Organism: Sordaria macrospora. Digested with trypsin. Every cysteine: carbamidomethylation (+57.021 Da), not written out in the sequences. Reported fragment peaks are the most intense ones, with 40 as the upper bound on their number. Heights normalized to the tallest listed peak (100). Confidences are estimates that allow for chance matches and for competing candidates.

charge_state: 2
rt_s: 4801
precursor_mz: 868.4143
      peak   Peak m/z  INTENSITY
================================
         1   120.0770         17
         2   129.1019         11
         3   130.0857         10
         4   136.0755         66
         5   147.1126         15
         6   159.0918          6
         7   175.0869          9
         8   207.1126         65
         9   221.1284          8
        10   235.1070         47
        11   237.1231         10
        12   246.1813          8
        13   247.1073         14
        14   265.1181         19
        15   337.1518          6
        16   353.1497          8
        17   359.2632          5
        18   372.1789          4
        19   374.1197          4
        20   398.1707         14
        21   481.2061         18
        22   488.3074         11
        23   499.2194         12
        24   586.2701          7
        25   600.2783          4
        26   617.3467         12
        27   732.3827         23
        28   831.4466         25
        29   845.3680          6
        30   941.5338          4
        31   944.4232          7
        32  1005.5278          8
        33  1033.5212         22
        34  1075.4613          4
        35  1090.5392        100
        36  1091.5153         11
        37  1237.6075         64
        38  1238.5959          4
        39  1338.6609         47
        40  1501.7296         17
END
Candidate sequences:
  SFYTFGW[Oxidation]VDEELVK [0.90]
Modifications: oxidation on W7
Formula: C83H114N16O25
Calculated monoisotopic mass: 1734.8141 Da
Cleavages seen: 12 of 13
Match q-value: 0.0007
Ion assignments: 129.1019 (y1-H2O), 130.0857 (y1-NH3), 136.0755 (imm. Y), 147.1126 (y1), 159.0918 (imm. W), 207.1126 (a2), 235.1070 (b2), 237.1231 (YT-CO internal), 246.1813 (y2), 247.1073 (YT-H2O internal), 265.1181 (YT internal), 359.2632 (y3), 372.1789 (EEL internal), 374.1197 (DEE internal), 398.1707 (b3), 481.2061 (b4-H2O), 488.3074 (y4), 499.2194 (b4), 617.3467 (y5), 732.3827 (y6), 831.4466 (y7), 1033.5212 (y8), 1090.5392 (y9), 1237.6075 (y10), 1338.6609 (y11), 1501.7296 (y12)